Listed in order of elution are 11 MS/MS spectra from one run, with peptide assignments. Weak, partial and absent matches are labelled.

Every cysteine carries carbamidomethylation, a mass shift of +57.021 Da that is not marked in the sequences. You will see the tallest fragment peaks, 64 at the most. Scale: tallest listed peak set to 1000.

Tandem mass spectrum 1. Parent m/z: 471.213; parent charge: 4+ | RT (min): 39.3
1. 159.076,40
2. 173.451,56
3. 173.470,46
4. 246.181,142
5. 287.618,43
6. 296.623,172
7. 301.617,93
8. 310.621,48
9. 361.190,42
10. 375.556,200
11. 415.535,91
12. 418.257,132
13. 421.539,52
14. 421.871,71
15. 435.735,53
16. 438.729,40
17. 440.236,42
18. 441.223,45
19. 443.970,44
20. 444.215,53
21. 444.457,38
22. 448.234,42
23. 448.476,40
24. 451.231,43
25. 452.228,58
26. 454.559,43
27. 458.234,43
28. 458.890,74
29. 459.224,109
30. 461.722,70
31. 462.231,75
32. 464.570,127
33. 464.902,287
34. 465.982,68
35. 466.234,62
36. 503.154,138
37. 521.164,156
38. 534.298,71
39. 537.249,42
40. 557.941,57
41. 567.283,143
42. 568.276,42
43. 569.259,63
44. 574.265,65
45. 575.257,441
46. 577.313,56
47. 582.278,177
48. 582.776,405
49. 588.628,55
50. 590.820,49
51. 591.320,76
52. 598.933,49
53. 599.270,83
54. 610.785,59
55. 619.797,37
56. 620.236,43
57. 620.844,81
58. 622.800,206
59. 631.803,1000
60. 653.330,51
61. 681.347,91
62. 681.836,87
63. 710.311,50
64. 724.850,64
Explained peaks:
ion	m/z
y8 2+	567.283
y9 2+	631.803
y9 3+	421.539
y10 2+	681.347
y10 3+	454.559
y11 2+	724.850
y13 3+	575.257
y14 3+	598.933
b2	159.076
b5	521.164
b6	620.236
y9-H2O 2+	622.800
b5-H2O	503.154
y9 3+ 13C	421.871
y14 3+ 13C	599.270
Interpretation: SADCSVEEEPW[Dioxidation]KREK - 35%

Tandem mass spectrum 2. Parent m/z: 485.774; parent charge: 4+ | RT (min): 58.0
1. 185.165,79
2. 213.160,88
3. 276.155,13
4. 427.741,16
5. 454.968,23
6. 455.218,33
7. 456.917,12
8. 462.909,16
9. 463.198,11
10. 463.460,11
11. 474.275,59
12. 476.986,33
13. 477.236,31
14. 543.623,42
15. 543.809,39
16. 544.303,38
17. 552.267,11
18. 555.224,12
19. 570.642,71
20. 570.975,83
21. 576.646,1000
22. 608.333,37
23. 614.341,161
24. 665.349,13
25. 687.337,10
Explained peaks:
ion	m/z
y9 2+	543.809
y10 2+	608.333
y13 3+	543.623
y14 3+	576.646
y15 3+	614.341
b2	213.160
b7 2+	427.741
a2	185.165
Interpretation: VLVRQEETQRPVQMVK - 85%
Modified residues: none
Explained intensity: 75%
Cleavages seen: 5 of 15
Organism: Mus musculus

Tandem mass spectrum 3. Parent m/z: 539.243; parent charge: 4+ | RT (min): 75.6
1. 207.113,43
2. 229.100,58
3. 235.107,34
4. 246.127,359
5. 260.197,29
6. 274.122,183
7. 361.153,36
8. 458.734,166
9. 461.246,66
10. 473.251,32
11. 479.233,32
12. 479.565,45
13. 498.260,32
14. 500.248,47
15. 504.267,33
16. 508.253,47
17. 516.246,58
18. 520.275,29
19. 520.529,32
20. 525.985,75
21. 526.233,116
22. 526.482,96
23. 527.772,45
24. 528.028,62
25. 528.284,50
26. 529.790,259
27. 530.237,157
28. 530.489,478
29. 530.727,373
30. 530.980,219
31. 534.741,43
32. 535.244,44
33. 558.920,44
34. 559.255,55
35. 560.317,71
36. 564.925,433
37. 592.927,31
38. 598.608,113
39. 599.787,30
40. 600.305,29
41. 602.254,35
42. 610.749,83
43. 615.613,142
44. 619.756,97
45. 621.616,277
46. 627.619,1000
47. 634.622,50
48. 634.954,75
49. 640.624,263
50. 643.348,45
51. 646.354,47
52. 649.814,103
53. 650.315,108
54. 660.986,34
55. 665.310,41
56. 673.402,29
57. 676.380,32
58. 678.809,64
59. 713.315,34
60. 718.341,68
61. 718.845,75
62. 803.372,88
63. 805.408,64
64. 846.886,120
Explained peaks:
ion	m/z
y5	643.348
y6	803.372
y7 2+	458.734
y11 2+	649.814
y12 2+	718.341
y12 3+	479.233
y14 2+	846.886
y14 3+	564.925
y15 3+	598.608
y16 3+	627.619
y17 3+	665.310
b2	274.122
b3	361.153
b5	559.255
b11 2+	619.756
b11-H2O 2+	610.749
a2	246.127
parent-H2O 4+	534.741
y12 3+ 13C	479.565
y11 2+ 13C	650.315
y12 2+ 13C	718.845
Interpretation: CLSTPCHTSGHICYFVSK - 99%
Modified residues: only the fixed ones
Explained intensity: 46%
Cleavages seen: 10 of 17
Organism: Mus musculus

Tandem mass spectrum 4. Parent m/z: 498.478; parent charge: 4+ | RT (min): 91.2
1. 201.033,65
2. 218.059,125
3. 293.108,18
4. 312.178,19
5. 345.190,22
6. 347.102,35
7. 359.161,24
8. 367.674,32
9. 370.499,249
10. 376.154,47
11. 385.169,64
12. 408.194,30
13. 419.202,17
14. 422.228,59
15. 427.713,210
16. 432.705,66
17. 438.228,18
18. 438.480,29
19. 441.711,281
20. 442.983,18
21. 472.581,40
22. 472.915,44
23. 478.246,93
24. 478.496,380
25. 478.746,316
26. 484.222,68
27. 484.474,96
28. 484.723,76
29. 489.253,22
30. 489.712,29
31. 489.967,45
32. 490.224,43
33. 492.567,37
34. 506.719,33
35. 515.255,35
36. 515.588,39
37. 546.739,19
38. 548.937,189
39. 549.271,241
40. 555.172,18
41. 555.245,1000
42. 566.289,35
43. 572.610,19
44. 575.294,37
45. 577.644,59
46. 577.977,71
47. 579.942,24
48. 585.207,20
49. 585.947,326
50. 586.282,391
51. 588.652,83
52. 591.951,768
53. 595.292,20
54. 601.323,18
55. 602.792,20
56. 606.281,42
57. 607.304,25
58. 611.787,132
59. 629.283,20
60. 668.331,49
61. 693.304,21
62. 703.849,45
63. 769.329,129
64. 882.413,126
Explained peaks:
ion	m/z
y2	312.178
y4	606.281
y5 2+	367.674
y7 2+	506.719
y8 2+	555.245
y8 3+	370.499
y9 2+	611.787
y9 3+	408.194
y10 2+	668.331
y11 2+	703.849
y12 3+	515.255
y13 3+	548.937
y14 3+	591.951
y15 4+	484.222
b2	218.059
b3	347.102
b5	585.207
b5 2+	293.108
b7	769.329
b7 2+	385.169
b8	882.413
b8 2+	441.711
b11 2+	629.283
y5-NH3 2+	359.161
b8-H2O 2+	432.705
y15 4+ 13C	484.474
y15 4+ 13C2	484.723
y12 3+ 13C	515.588
y13 3+ 13C	549.271
Interpretation: GCETHALLPYDQYMHR - 99%
Modified residues: only the fixed ones
Explained intensity: 60%
Cleavages seen: 12 of 15
Organism: Mus musculus

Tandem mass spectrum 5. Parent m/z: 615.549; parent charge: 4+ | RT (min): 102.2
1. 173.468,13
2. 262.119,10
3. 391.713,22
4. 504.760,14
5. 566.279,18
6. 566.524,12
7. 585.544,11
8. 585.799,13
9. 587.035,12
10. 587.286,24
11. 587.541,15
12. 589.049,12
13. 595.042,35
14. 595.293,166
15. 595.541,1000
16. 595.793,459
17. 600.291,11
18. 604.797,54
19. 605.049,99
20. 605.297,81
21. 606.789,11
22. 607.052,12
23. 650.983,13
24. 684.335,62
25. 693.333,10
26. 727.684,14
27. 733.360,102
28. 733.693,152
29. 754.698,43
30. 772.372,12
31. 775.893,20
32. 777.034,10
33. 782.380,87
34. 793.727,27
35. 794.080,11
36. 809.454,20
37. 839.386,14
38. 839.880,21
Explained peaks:
ion	m/z
y7 2+	391.713
y9 2+	504.760
y17 3+	684.335
y18 3+	733.360
y19 3+	782.380
y19 4+	587.035
b2	262.119
b13 2+	839.386
y12-NH3 2+	693.333
y19 4+ 13C	587.286
y19 4+ 13C2	587.541
y18 3+ 13C	733.693
Interpretation: [Carbamyl]-AFFTDRYLQEHPEAHGQIEK - 35%

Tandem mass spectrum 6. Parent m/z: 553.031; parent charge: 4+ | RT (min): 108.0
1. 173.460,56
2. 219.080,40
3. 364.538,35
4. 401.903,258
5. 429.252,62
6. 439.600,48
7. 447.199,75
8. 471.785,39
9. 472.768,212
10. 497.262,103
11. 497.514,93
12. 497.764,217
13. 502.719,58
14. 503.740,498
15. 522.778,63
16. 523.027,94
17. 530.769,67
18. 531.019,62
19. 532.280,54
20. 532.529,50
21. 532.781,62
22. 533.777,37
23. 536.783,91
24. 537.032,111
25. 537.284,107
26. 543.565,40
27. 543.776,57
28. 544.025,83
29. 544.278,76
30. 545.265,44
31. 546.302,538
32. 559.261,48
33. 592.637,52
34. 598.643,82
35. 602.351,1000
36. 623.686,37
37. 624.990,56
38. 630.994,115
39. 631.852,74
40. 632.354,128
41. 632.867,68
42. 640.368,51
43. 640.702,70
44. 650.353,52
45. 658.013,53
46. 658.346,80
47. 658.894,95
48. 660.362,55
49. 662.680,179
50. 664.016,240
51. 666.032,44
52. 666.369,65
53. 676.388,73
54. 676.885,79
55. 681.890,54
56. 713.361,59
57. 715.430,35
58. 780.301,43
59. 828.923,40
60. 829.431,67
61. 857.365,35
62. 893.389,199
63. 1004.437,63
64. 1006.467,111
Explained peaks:
ion	m/z
y7 2+	429.252
y8 2+	472.768
y9 2+	546.302
y9 3+	364.538
y14 2+	828.923
y15 3+	598.643
y16 3+	630.994
y17 3+	664.016
b2	219.080
b8	857.365
b9	1004.437
b9 2+	502.719
b10 2+	559.261
parent-CH4SO 4+	536.783
parent-CH4SO 4+ 13C	537.032
parent-CH4SO 4+ 13C2	537.284
y14 2+ 13C	829.431
Interpretation: AM[Oxidation]VPHSSMFIFSTTNPIRR via the M+1 peak - 90% / AMVPHSSM[Oxidation]FIFSTTNPIRR via the M+1 peak - 5%
The site of the modification is ambiguous.
Modified residues: oxidation on M2
Explained intensity: 28%
Cleavages seen: 9 of 18
Organism: Mus musculus

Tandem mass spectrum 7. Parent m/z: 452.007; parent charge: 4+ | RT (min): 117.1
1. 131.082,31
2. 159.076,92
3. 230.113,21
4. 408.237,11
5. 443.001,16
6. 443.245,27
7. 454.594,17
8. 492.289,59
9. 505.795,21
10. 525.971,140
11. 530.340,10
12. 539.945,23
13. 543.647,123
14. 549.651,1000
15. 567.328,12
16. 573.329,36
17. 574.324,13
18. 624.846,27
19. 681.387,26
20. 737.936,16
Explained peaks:
ion	m/z
y8 2+	505.795
y9 2+	574.324
y10 2+	624.846
y11 2+	681.387
y11 3+	454.594
y12 2+	737.936
y12 3+	492.289
y13 3+	525.971
y14 3+	549.651
y15 3+	573.329
b2	159.076
b3	230.113
a2	131.082
Interpretation: SAATLITHPFHVIT[Formyl]LR - 80%

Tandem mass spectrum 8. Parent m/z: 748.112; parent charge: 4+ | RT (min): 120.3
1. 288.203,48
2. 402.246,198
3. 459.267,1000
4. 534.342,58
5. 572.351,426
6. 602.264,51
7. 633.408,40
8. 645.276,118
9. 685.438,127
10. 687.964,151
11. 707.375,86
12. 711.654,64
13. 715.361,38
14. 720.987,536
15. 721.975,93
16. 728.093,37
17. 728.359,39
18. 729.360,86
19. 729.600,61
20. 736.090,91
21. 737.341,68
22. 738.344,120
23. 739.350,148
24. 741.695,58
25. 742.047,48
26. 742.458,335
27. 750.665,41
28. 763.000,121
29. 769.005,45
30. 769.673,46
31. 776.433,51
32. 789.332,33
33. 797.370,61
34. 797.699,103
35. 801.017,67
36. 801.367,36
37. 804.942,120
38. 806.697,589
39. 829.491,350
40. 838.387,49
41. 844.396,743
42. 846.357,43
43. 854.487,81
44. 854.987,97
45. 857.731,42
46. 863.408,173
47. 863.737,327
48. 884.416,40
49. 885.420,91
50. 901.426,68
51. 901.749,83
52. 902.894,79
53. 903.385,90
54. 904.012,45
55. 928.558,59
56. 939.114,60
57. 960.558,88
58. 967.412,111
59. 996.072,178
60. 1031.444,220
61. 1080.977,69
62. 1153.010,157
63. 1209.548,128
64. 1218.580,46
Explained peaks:
ion	m/z
y2	288.203
y3	402.246
y4	459.267
y5	572.351
y6	685.438
y7	742.458
y8	829.491
y9	928.558
b13 2+	789.332
b14 2+	846.357
b15 2+	902.894
b15 3+	602.264
b16 2+	967.412
b16 3+	645.276
b17 2+	1031.444
b17 3+	687.964
b18 2+	1080.977
b18 3+	720.987
b20 2+	1153.010
b20 3+	769.005
b21 2+	1209.548
b21 3+	806.697
b22 3+	844.396
b23 3+	863.408
b24 3+	901.426
b25 3+	939.114
b23 3+ 13C	863.737
Interpretation: RVTNDAREN[Deamidated]EM[Oxidation]DENLEQVSGIIGNLR - 45% / RVTN[Deamidated]DARENEM[Oxidation]DENLEQVSGIIGNLR - 40% / RVTNDARENEM[Oxidation]DEN[Deamidated]LEQVSGIIGNLR - 5%
The site of the modification is ambiguous.
Organism: Mus musculus

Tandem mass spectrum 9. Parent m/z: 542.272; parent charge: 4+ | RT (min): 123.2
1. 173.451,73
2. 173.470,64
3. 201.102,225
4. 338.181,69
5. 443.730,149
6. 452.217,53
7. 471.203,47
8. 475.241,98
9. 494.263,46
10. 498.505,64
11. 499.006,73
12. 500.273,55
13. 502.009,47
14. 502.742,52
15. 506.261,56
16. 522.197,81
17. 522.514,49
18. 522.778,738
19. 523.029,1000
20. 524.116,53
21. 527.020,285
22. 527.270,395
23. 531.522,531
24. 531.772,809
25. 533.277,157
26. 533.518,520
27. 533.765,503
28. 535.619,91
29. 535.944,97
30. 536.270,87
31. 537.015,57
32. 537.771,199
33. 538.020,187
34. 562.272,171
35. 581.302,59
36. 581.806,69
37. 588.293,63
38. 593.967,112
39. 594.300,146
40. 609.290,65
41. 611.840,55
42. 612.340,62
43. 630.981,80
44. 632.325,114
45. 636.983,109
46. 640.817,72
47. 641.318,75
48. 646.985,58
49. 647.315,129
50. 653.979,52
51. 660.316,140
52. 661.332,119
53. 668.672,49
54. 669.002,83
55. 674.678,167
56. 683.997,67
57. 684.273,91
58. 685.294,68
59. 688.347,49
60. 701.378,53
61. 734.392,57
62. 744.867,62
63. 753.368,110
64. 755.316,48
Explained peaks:
ion	m/z
y2	338.181
y3	475.241
y4	562.272
y5	661.332
y7 2+	443.730
y8 2+	500.273
y9 2+	581.806
y10 2+	632.325
y14 3+	593.967
y15 3+	636.983
y16 3+	674.678
y16 4+	506.261
b7 2+	452.217
b8 2+	502.742
b10 2+	640.817
b12 2+	753.368
b12-NH3 2+	744.867
parent-H2O 4+	537.771
parent-NH3 4+	538.020
y14 3+ 13C	594.300
b10 2+ 13C	641.318
Interpretation: [Carbamyl]-TLEHLEHTYLPQVSHYR - 50%

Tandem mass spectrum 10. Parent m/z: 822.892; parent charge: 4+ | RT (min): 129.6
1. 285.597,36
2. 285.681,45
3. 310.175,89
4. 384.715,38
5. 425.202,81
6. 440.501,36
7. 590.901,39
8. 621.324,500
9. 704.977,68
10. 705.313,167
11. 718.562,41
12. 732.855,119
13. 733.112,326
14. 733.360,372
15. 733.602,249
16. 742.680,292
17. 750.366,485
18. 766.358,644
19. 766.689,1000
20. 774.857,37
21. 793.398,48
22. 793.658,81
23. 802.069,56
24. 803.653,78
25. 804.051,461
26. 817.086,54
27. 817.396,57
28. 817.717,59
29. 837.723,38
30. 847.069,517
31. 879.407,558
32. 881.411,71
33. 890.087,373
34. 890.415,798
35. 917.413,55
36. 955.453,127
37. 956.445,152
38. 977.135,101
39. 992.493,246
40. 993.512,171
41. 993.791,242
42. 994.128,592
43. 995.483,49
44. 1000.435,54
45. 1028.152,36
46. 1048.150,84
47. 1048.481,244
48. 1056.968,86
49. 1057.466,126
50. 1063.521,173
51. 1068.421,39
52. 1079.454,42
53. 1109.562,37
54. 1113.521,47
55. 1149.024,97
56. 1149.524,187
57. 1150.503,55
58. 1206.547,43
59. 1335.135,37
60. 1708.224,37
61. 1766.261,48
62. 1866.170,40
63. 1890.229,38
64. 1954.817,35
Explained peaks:
ion	m/z
y2	310.175
y3	425.202
y5	621.324
y6	750.366
y7	879.407
y8	992.493
y9	1063.521
y21 3+	817.717
b17 2+	1000.435
b18 2+	1056.968
b18 3+	704.977
b19 2+	1113.521
b19 3+	742.680
b20 2+	1149.024
b20 3+	766.358
b21 3+	804.051
b22 3+	847.069
b23 3+	890.087
b25 3+	955.453
b26 3+	993.791
b27 3+	1048.150
b18 3+ 13C	705.313
b20 3+ 13C	766.689
b23 3+ 13C	890.415
b26 3+ 13C	994.128
b27 3+ 13C	1048.481
b18 2+ 13C	1057.466
b20 2+ 13C	1149.524
Interpretation: VTQREHSNEHVTES[Phospho]VADLLALEEPVDYK - 30% / VTQREHSNEHVT[Phospho]ESVADLLALEEPVDYK - 25% / VTQREHS[Phospho]NEHVTESVADLLALEEPVDYK - 20% / VT[Phospho]QREHSNEHVTESVADLLALEEPVDYK - 10%
The site of the modification is ambiguous.
Organism: Mus musculus

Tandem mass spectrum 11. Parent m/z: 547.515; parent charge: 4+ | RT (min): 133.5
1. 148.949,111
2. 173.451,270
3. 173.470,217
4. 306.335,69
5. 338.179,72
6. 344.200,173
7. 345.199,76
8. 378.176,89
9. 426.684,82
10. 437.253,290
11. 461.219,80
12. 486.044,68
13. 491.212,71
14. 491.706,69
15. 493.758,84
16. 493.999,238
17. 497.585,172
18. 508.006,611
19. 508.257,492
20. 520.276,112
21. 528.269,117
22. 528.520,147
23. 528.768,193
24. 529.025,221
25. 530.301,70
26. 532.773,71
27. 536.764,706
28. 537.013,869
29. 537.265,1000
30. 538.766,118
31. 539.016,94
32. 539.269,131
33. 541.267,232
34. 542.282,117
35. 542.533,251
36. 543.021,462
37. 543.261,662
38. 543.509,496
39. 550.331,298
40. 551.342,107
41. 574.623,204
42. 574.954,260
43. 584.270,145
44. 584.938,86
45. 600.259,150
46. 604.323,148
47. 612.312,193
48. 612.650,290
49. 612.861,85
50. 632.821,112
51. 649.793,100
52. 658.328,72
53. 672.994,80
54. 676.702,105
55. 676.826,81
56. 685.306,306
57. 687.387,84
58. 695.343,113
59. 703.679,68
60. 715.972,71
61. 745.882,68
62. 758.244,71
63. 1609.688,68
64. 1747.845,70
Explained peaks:
ion	m/z
y2	338.179
y3	437.253
y4	550.331
y5	687.387
y5 2+	344.200
y9 2+	530.301
y14 3+	574.623
y15 3+	612.312
y17 4+	508.006
b7 2+	426.684
b8 2+	491.212
b10 2+	600.259
b11 2+	649.793
b12 2+	685.306
b15 3+	584.270
parent-H2O 4+	543.021
parent-NH3 4+	543.261
y17 4+ 13C	508.257
parent-NH3 4+ 13C	543.509
y14 3+ 13C	574.954
y15 3+ 13C	612.650
Interpretation: [Carbamyl]-DGHLDRDEFAVAMHLVYR - 30%

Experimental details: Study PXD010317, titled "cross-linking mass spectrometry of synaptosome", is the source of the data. Organism(s): Mus musculus. Digestion enzyme: trypsin. Tandem mass spectra were obtained on LTQ Orbitrap Elite by means of CID fragmentation.